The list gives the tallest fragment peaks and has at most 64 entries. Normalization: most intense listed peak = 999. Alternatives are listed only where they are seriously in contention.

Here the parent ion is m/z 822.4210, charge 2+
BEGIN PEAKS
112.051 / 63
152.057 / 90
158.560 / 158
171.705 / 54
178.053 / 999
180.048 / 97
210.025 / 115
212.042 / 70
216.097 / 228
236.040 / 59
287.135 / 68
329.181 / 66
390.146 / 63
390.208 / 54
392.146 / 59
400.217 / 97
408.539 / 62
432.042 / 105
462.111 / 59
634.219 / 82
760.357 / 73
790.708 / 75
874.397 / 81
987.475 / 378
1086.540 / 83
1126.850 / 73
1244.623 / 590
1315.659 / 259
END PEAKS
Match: SGALAGTVLNDANNQAK
Reliability: fairly high, 90%
Chemical formula: C67H114N22O26; Theoretical neutral mass: 1642.8275 Da; Bonds covered: 7 of 16; Protein's organism: Escherichia coli; Measured neutral mass: 1642.827 Da; Order not shown by the fragments: S1-A3, G6-T7, D11-K17
Identified fragments: 760.357 y7; 874.397 y8; 987.475 y9; 1086.540 y10; 1244.623 y12; 1315.659 y13; 216.097 b3; 329.181 b4; 400.217 b5

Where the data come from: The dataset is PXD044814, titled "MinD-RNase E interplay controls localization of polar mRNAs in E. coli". The sample material stems from Escherichia coli. The sample was digested using trypsin. The experiment used Q Exactive Plus as its mass spectrometer. Where isotope peaks gave a fragment's charge, it was converted to its singly charged m/z.